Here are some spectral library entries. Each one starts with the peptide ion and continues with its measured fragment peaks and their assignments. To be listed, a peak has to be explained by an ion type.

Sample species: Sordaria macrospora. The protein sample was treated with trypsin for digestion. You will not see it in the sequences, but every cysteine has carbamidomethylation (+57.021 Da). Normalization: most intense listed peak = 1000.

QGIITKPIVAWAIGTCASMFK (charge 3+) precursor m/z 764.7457
```
  159.091; 628 = immonium W
  168.077; 66 = b2-H2O
  171.113; 24 = int(GI)
  183.149; 104 = int(PI-CO)
  211.144; 79 = int(PI)
  215.138; 15 = int(IT)
  230.128; 54 = int(AW-CO)
  258.125; 90 = int(AW)
  281.161; 24 = b3-H2O
  282.146; 58 = b3-NH3
  294.181; 74 = y2
  299.171; 189 = b3
  310.212; 56 = int(PIV)
  329.160; 22 = int(AWA)
  381.250; 52 = int(PIVA)
  394.241; 25 = b4-H2O
  395.231; 20 = b4-NH3
  412.256; 18 = b4
  425.219; 53 = y3
  438.308; 24 = int(KPIV)
  495.295; 17 = b5-H2O
  512.248; 97 = y4
  583.288; 92 = y5
  623.386; 23 = b6-H2O
  631.377; 31 = b12-NH3++
  638.365; 28 = int(PIVAWA)
  743.323; 125 = y6
  766.454; 35 = b15-H2O++
  844.368; 186 = y7
  883.375; 105 = y8-H2O
  901.388; 1000 = y8
  933.584; 24 = b9-NH3
  996.450; 24 = y9-H2O
  1004.602; 130 = b10-NH3
  1014.471; 453 = y9
  1021.631; 172 = b10
  1067.502; 24 = y10-H2O
  1085.503; 354 = y10
  1261.723; 22 = b12-NH3
  1271.583; 121 = y11
  1278.734; 23 = b12
```
Match probability: 0.99

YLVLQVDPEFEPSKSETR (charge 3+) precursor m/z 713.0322
```
  175.120; 15 = y1
  185.165; 61 = int(LV-CO)
  199.108; 13 = int(PE-CO)
  213.160; 58 = int(LV)
  227.102; 59 = int(PE)
  242.150; 106 = int(LQ)
  249.159; 367 = a2
  276.166; 67 = y2
  277.154; 420 = b2
  341.219; 67 = int(VLQ)
  342.130; 27 = int(DPE)
  343.161; 36 = int(QVD)
  374.171; 24 = int(PEF)
  376.223; 128 = b3
  456.244; 21 = int(LQVD)
  492.240; 22 = y4
  503.214; 35 = int(PEFE)
  707.363; 14 = y6
  804.423; 386 = y7
  816.389; 80 = y14-NH3++
  922.951; 14 = b16-NH3++
  931.469; 40 = b16++
  933.466; 82 = y8
  1080.532; 130 = y9
  1209.562; 27 = y10
  1288.618; 16 = y11-H2O
  1306.630; 1000 = y11
  1421.652; 169 = y12
  1520.703; 117 = y13
  1761.855; 87 = y15
```
Match probability: 0.99

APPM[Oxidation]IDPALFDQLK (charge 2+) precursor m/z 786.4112
```
  129.102; 90 = y1-H2O
  141.102; 672 = a2
  147.113; 119 = y1
  169.097; 367 = b2
  245.096; 156 = int(PM[Oxidation])
  260.197; 57 = y2
  266.150; 44 = b3
  358.177; 36 = int(PM[Oxidation]I)
  370.244; 36 = y3-H2O
  371.229; 62 = y3-NH3
  388.254; 58 = y3
  413.187; 92 = b4
  455.233; 42 = int(PPM[Oxidation]I)
  473.207; 153 = int(PM[Oxidation]ID)
  498.274; 32 = a5
  503.285; 89 = y4
  526.267; 54 = b5
  544.275; 32 = int(PALFD)
  570.259; 149 = int(PPM[Oxidation]ID)
  641.292; 111 = b6
  650.348; 130 = y5
  670.364; 63 = y12-CH4SO++
  702.364; 166 = y12++
  718.891; 318 = y13-CH4SO++
  738.352; 30 = b7
  750.891; 564 = y13++
  763.431; 78 = y6
  834.476; 26 = y7
  922.461; 68 = b9
  931.524; 1000 = y8
  1046.550; 237 = y9
  1159.631; 185 = y10
  1306.664; 88 = y11
  1339.727; 459 = y12-CH4SO
  1403.713; 659 = y12
```
Match probability: 0.99

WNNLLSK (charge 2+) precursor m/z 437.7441
```
  86.097; 619 = immonium L/I
  87.056; 22 = immonium N
  129.102; 261 = y1-H2O
  130.087; 109 = y1-NH3
  147.113; 220 = y1
  159.092; 1000 = immonium W
  199.181; 244 = int(LL-CO)
  200.139; 42 = int(NL-CO)
  201.124; 20 = int(LS)
  216.133; 84 = y2-H2O
  227.176; 48 = int(LL)
  228.134; 68 = int(NL)
  229.093; 116 = int(NN)
  234.145; 382 = y2
  284.103; 204 = b2-NH3
  301.129; 54 = b2
  341.218; 49 = int(NLL)
  342.177; 257 = int(NNL)
  347.229; 184 = y3
  398.145; 62 = b3-NH3
  429.229; 230 = precursor-NH3++
  455.261; 18 = int(NNLL)
  460.314; 87 = y4
  511.230; 106 = b4-NH3
  557.329; 18 = y5-NH3
  574.356; 145 = y5
  671.377; 118 = y6-NH3
  688.400; 374 = y6
```
Match probability: 0.99